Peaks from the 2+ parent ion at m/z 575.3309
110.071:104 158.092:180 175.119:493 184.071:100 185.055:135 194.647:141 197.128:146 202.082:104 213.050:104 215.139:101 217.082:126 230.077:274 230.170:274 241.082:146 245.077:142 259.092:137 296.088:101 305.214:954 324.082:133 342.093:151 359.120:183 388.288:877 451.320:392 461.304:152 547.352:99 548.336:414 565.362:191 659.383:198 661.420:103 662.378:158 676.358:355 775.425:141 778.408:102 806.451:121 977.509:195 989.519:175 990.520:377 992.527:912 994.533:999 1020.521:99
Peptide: (tmtpro)-GEANVVTR
Confidence: 90%
PTMs: a TMTpro tag on the N-terminus
Elemental formula: C42[13C]7H85N13[15N]2O16
Precursor error: -0.2 ppm
Matched intensity: 23%
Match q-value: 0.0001
Organism: Mus musculus
Measured neutral mass: 1148.647 Da
Ions assigned:
  158.092 y1-NH3
  175.119 y1
  305.214 tag ion
  659.383 y6
  676.358 b4
  775.425 b5

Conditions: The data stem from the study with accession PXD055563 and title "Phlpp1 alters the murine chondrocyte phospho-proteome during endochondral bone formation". The origin of the sample is Mus musculus. Enzyme used for proteolysis: trypsin. Instrument of acquisition: Orbitrap Fusion Lumos.